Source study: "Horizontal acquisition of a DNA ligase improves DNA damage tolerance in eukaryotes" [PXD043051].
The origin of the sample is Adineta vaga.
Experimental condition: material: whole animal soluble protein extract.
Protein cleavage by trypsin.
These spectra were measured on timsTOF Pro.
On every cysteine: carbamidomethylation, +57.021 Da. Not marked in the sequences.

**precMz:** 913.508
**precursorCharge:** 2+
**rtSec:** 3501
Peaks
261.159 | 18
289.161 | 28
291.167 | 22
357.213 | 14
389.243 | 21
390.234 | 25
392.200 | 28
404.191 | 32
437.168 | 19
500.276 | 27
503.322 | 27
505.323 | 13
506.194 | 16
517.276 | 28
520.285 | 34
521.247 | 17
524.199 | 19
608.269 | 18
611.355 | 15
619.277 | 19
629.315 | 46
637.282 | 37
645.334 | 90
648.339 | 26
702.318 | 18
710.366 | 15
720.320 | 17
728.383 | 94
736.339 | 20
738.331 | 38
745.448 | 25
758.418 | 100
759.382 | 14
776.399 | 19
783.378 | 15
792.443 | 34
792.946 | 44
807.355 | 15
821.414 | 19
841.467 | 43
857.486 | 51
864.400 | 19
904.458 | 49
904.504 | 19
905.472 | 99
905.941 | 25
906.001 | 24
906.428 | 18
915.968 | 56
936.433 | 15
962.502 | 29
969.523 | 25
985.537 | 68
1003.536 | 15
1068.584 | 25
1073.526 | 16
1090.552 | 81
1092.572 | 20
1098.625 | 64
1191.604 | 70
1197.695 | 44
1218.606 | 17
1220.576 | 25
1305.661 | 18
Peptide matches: no confident match